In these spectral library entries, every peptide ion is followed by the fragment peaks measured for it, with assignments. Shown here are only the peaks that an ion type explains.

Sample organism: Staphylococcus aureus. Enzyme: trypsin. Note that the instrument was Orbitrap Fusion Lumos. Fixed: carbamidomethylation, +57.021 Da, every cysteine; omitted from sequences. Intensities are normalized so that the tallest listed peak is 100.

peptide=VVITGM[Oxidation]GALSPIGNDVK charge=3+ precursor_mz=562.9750
-----
129.10 / 7 "y1-H2O"
147.11 / 5 "y1"
171.15 / 23 "a2"
187.14 / 12 "internal-IT-CO"
199.14 / 18 "b2"
205.06 / 3 "internal-GM[Oxidation]"
215.14 / 4 "internal-IT"
246.18 / 8 "y2"
287.10 / 4 "internal-GND"
312.23 / 5 "b3"
497.23 / 20 "internal-PIGND"
532.27 / 35 "y5"
645.36 / 15 "y6"
674.35 / 14 "b7"
742.41 / 100 "y7"
829.44 / 40 "y8"
942.52 / 13 "y9"
-----
How sure: 99%

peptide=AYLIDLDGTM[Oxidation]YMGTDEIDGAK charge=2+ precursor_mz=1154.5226
-----
129.10 / 7 "y1-H2O"
136.08 / 17 "immonium Y"
147.11 / 7 "y1"
201.12 / 7 "y2-NH3"
207.11 / 42 "a2"
229.12 / 9 "internal-ID"
235.11 / 100 "b2"
275.17 / 26 "y3"
342.20 / 29 "internal-LID"
348.19 / 82 "b3"
390.20 / 24 "y4"
503.28 / 15 "y5"
576.31 / 12 "b5"
632.32 / 18 "y6"
747.35 / 10 "y7"
905.42 / 75 "y9"
1036.46 / 30 "y10"
1199.53 / 17 "y11"
1282.56 / 19 "y12-CH4SO"
1504.62 / 21 "y14"
1619.67 / 14 "y15"
-----
How sure: 98%

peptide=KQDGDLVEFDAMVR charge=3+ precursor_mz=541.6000
-----
120.08 / 28 "b2-H2O++"
175.12 / 9 "y1"
405.23 / 16 "y3"
476.27 / 73 "y4"
544.23 / 13 "b5"
591.29 / 64 "y5"
639.31 / 11 "b6-H2O"
657.32 / 100 "b6"
738.36 / 87 "y6"
756.39 / 29 "b7"
867.40 / 64 "y7"
-----
How sure: 99%

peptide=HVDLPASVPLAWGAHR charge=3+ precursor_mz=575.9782
-----
110.07 / 2 "immonium H"
159.09 / 2 "immonium W"
175.12 / 3 "y1"
183.15 / 8 "internal-LP-CO"
209.14 / 2 "a2"
211.14 / 6 "internal-LP"
237.13 / 2 "b2"
281.65 / 3 "b5++"
282.18 / 4 "internal-LPA"
305.15 / 2 "y5-NH3++"
313.66 / 1 "y5++"
334.15 / 1 "b3-H2O"
349.18 / 1 "y6++"
351.68 / 5 "b7-H2O++"
352.16 / 3 "b3"
360.69 / 2 "b7++"
401.21 / 2 "b8-H2O++"
437.25 / 2 "a4"
440.24 / 11 "y4"
458.75 / 1 "b9++"
465.24 / 19 "b4"
626.31 / 22 "y5"
633.33 / 9 "b6"
692.37 / 3 "a7"
697.35 / 39 "y6"
702.36 / 25 "b7-H2O"
720.36 / 18 "b7"
801.43 / 7 "b8-H2O"
810.43 / 17 "y7"
819.44 / 19 "b8"
890.46 / 2 "y8-NH3"
907.49 / 100 "y8"
-----
How sure: 99%